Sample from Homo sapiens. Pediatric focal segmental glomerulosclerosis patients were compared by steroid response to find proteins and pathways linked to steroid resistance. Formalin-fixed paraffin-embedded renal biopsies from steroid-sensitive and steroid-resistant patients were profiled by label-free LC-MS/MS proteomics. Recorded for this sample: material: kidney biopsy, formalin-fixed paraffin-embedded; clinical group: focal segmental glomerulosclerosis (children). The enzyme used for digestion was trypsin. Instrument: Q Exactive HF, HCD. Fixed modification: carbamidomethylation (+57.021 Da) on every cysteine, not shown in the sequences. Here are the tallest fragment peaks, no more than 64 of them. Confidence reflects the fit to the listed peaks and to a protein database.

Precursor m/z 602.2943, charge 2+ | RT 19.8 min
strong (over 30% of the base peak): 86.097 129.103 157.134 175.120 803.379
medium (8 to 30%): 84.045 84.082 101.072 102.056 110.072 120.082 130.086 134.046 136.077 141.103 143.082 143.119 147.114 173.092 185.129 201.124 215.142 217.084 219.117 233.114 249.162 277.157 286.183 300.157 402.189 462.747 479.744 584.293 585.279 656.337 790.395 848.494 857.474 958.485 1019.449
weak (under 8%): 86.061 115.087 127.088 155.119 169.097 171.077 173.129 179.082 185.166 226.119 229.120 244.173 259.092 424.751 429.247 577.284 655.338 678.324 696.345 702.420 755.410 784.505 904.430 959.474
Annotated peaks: 86.097: immonium L/I | 157.134: a2 | 803.379: y6 | 175.120: y1 | 102.056: immonium E | 185.129: b2 | 84.045: immonium E-H2O | 1019.449: y8 | 402.189: y6++ | 300.157: b3 | 904.430: y7 | 577.284: y4
Possible peptides:
1. ALDTPEELCR (prob. 0.98)
Modifications: only the fixed ones; Calculated monoisotopic mass: 1202.5601 Da; Cleavages seen: 5 of 9; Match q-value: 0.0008; From protein: Maltase-glucoamylase (MGAM, O43451); Residues: 662-671; Observed mass: 1202.574 Da; Cleavage: one end was not made by the enzyme; Order not shown by the fragments: A1-L2, P5-E6, E7-C9